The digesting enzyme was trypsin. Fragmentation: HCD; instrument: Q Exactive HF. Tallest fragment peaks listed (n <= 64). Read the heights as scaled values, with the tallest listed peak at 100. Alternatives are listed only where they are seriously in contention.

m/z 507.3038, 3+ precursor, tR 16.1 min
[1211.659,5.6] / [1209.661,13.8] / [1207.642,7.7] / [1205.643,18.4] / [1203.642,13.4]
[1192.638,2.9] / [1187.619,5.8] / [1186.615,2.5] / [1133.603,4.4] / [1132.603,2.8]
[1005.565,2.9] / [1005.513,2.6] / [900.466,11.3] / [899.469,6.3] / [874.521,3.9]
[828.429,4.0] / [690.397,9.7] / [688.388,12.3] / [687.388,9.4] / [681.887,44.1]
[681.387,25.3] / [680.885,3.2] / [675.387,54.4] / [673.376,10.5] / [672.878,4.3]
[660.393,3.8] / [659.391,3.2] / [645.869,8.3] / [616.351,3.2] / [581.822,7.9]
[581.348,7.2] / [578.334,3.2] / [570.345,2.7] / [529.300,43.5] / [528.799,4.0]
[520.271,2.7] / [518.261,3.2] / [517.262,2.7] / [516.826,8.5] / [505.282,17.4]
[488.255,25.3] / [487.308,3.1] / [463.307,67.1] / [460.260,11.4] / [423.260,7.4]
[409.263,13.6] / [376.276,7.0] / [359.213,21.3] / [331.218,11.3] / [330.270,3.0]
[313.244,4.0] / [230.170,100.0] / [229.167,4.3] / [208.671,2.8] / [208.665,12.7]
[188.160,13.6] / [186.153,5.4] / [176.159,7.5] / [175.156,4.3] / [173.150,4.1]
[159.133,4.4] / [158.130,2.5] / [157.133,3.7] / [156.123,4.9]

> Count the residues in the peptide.
Peptide length = 7 residues.

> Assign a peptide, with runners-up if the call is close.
{"(tmt)-EEK(tmt)PDSK(tmt)": "near certain, 99%"}

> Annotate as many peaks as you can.
whole tag (230.170), y2 (463.307), y4 (675.387), b5(2+) (529.300), b2 (488.255), b1 (359.213), a2 (460.260), a1 (331.218), y5(2+) (516.826), b3(2+) (423.260), y6(2+) (581.348), y1 (376.276), y3 (578.334), internal K(tmt)PD (570.345)

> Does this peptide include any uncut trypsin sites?
Zero missed sites.

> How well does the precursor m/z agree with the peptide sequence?
The computed m/z is 507.3027; the error is therefore +2.2 ppm.